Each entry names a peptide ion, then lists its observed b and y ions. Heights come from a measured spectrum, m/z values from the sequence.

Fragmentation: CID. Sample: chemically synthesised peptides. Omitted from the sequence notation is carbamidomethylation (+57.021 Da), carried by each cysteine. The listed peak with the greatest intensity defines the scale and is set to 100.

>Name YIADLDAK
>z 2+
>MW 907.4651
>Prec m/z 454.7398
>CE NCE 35
218.150  4 [y2]
277.155  31 [b2]
348.192  3 [b3]
446.261  5 [y4]
561.288  5 [y5]
632.325  100 [y6]
691.330  5 [b6]
745.409  2 [y7]

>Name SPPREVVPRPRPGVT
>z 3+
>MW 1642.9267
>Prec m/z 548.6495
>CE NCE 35
185.092  3 [b2]
333.682  5 [b6 2+]
373.208  4 [y4]
383.216  6 [b7 2+]
431.743  13 [b8 2+]
438.246  4 [b4]
440.262  12 [y8 2+]
489.796  6 [y9 2+]
509.793  23 [b9 2+]
539.330  100 [y10 2+]
567.289  24 [b5]
603.851  9 [y11 2+]
626.362  26 [y6]
636.370  12 [b11 2+]
666.357  9 [b6]
681.902  6 [y12 2+]
713.407  5 [b13 2+]
730.428  5 [y13 2+]
762.942  14 [b14 2+]
765.425  19 [b7]
862.478  19 [b8]

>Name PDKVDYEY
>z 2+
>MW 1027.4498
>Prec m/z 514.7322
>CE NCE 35
182.081  45 [y1]
213.087  8 [b2]
311.124  6 [y2]
341.182  11 [b3]
359.674  7 [b6 2+]
408.692  2 [y6 2+]
424.195  90 [b7 2+]
440.250  19 [b4]
474.187  15 [y3]
555.277  41 [b5]
589.214  3 [y4]
688.282  3 [y5]
718.341  31 [b6]
816.377  15 [y6]
847.383  100 [b7]
931.404  17 [y7]

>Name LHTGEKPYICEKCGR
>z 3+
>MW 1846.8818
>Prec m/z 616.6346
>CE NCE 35
251.150  44 [b2]
352.198  9 [b3]
392.171  4 [y3]
405.173  4 [y6 2+]
520.266  9 [y4]
538.262  9 [b5]
543.247  4 [y8 2+]
591.773  9 [y9 2+]
600.298  8 [b10 2+]
649.309  5 [y5]
655.821  11 [y10 2+]
664.819  2 [b11 2+]
666.357  2 [b6]
720.342  4 [y11 2+]
748.853  39 [y12 2+]
799.377  100 [y13 2+]
808.882  1 [b13 2+]
809.339  8 [y6]
867.906  1 [y14 2+]
922.423  1 [y7]
926.473  5 [b8]
1085.487  1 [y8]
1182.539  5 [y9]

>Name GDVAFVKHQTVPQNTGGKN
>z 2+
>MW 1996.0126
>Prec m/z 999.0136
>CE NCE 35
375.199  2 [y4]
457.738  2 [y9 2+]
476.246  5 [y5]
490.230  3 [b5]
572.291  2 [y11 2+]
589.298  7 [b6]
590.289  5 [y6]
640.343  2 [b12 2+]
704.868  2 [y13 2+]
754.402  2 [y14 2+]
811.918  4 [b15 2+]
815.401  100 [y8]
827.937  6 [y15 2+]
840.429  5 [b16 2+]
854.452  2 [b8]
863.455  3 [y16 2+]
868.939  6 [b17 2+]
912.989  37 [y17 2+]
914.469  15 [y9]
932.987  48 [b18 2+]
982.510  23 [b9]
1015.517  3 [y10]
1083.558  6 [b10]
1143.575  5 [y11]
1182.627  91 [b11]
1279.679  2 [b12]
1280.634  24 [y12]
1407.738  2 [b13]
1408.729  9 [y13]
1507.798  1 [y14]
1521.781  2 [b14]

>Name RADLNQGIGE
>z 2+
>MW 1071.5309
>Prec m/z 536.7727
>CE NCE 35
205.082  45 [y2]
228.146  2 [b2]
318.166  4 [y3]
343.172  2 [b3]
375.187  9 [y4]
378.193  7 [b7 2+]
434.735  35 [b8 2+]
456.257  8 [b4]
463.246  17 [b9 2+]
503.246  10 [y5]
570.299  9 [b5]
617.289  4 [y6]
698.358  13 [b6]
755.379  18 [b7]
868.464  100 [b8]
925.485  16 [b9]

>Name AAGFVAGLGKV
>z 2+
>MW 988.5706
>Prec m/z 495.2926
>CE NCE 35
143.081  3 [b2]
200.103  6 [b3]
246.181  10 [y2]
303.203  40 [y3]
347.171  30 [b4]
395.745  3 [y8 2+]
416.287  9 [y4]
424.255  15 [y9 2+]
436.753  100 [b10 2+]
446.240  81 [b5]
459.774  10 [y10 2+]
473.308  68 [y5]
517.277  60 [b6]
544.345  81 [y6]
574.298  8 [b7]
643.414  67 [y7]
687.382  57 [b8]
744.404  24 [b9]
790.482  9 [y8]
847.504  62 [y9]
872.499  74 [b10]
918.541  3 [y10]

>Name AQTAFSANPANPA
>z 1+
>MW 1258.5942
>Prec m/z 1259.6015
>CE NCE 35
469.241  7 [y5]
519.256  3 [b5]
583.283  6 [y6]
654.321  2 [y7]
677.325  3 [b7]
741.353  3 [y8]
791.368  18 [b8]
888.421  7 [y9]
959.458  14 [y10]
1060.506  3 [y11]
1073.501  100 [b11]
1170.554  6 [b12]

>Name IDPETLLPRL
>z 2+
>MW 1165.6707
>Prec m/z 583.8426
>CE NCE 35
229.118  2 [b2]
385.256  11 [y3]
455.214  2 [b4]
469.787  100 [y8 2+]
498.340  10 [y4]
518.295  15 [b9 2+]
527.301  7 [y9 2+]
556.261  6 [b5]
611.424  2 [y5]
669.345  7 [b6]
712.472  3 [y6]
782.429  10 [b7]
938.567  4 [y8]